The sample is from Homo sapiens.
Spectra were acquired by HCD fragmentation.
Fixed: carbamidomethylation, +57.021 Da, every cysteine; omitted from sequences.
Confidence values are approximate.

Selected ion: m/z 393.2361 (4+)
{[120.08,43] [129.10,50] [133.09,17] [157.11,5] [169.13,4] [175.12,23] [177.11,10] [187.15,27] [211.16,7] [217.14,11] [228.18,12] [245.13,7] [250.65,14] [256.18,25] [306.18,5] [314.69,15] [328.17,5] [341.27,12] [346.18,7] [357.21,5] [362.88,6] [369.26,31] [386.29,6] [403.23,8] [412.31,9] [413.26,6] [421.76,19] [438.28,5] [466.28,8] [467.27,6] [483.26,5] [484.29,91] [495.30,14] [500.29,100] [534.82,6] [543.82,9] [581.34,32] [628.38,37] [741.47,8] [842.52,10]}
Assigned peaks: 175.12 -> y1, 403.23 -> y3, 500.29 -> y4, 250.65 -> y4++, 628.38 -> y5, 314.69 -> y5++, 741.47 -> y6, 842.52 -> y7, 421.76 -> y7++, 495.30 -> y8++, 543.82 -> y9++, 362.88 -> y9+++, 256.18 -> b2, 369.26 -> b3, 484.29 -> b4, 581.34 -> b5, 157.11 -> y1-H2O, 483.26 -> y4-NH3, 306.18 -> y5-NH3++, 534.82 -> y9-H2O++, 466.28 -> b4-H2O, 467.27 -> b4-NH3, 228.18 -> a2, 341.27 -> a3, 217.14 -> PF-CO internal, 245.13 -> PF internal, 328.17 -> PFT-H2O internal, 346.18 -> PFT internal, 120.08 -> Imm-F
Possible sequences:
1. RVLDPFTIKPLDR (0.99)
Calculated mass: 1568.9039 Da
Error: +7.3 ppm
Explained intensity: 80%
Taxon: Homo sapiens
Residues the ladder does not order: R1-V2, L11-D12